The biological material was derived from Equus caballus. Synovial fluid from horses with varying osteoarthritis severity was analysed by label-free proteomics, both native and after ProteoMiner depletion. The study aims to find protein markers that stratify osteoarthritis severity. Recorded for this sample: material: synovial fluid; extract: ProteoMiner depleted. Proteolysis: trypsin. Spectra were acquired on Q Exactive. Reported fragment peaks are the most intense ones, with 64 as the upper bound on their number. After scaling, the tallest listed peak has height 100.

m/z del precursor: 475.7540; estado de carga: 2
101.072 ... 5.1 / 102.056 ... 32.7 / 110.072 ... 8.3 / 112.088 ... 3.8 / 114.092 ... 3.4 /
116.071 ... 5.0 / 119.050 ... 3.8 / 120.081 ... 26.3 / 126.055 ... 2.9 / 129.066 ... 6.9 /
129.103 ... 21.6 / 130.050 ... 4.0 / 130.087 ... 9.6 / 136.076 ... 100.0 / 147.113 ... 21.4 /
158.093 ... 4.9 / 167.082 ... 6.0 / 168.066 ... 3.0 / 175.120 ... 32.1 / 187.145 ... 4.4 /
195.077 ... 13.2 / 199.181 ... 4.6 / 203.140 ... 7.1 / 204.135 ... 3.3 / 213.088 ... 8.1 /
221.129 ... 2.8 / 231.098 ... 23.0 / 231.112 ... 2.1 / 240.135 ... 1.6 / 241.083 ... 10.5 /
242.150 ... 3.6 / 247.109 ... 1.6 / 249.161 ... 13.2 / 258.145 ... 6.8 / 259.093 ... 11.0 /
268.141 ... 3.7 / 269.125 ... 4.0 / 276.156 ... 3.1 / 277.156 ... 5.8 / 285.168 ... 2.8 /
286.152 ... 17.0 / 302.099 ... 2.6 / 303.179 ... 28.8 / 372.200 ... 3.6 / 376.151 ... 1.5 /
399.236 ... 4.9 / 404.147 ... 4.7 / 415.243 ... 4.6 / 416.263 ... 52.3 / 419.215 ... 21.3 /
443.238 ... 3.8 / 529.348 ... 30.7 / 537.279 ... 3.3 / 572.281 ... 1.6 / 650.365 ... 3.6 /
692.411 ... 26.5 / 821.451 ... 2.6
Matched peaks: immonium Q at 101.07, a1 at 102.06, immonium R-NH3 at 112.09, immonium Y at 136.08, y1-NH3 at 158.09, y1 at 175.12, a2 at 231.10, b2-H2O at 241.08, int(IQ) at 242.15, int(YL-CO) at 249.16, b2 at 259.09, int(YL) at 277.16, y2-H2O at 285.17, y2-NH3 at 286.15, y2 at 303.18, y3-NH3 at 399.24, b3-H2O at 404.15, y3 at 416.26, y4 at 529.35, y5 at 692.41, y6 at 821.45
Leading candidate: EEYLIQR
Confidence in the match: confident, 99%
Could also be: none close
Mods: none
Molecular formula: C42H67N11O14
Error: +6.9 ppm
Matched intensity: 64%
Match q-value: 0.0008